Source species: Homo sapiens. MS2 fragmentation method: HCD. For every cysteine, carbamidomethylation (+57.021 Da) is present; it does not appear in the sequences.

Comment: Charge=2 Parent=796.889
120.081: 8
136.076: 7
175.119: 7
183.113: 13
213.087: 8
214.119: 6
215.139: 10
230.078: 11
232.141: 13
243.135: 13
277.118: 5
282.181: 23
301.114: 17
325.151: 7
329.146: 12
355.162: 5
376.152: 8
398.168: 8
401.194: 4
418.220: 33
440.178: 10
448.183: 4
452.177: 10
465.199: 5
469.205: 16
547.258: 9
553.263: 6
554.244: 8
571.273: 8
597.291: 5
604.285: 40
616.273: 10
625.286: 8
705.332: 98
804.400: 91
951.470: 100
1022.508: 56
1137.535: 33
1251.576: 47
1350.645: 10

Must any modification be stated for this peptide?
Yes, the peptide bears acetylation on the N-terminus.

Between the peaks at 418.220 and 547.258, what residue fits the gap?
The difference is 129.038, which corresponds to glutamate (E), residue mass 129.043.

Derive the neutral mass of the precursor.
1591.763 Da = 2 × (m/z − 1.00728).

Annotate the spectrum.
ion	m/z
y1	175.119
y2	232.141
y3	418.220
y4	547.258
y5	604.285
y6	705.332
y7	804.400
y8	951.470
y9	1022.508
y10	1137.535
y11	1251.576
y12	1350.645
b2	243.135
b5	571.273
y3-17	401.194
b5-18	553.263
b5-17	554.244
b6-17	625.286
a2	215.139
VN internal	214.119
ND internal	230.078
NDA internal	301.114
VND internal	329.146
NDAF internal	448.183
imm. F	120.081

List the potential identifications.
(+42.01)-LSVNDAFVTGEWGR
Confidence in the match: confident

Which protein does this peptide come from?
Peroxiredoxin-5, mitochondrial (PRDX5, P30044), residues 126 to 139.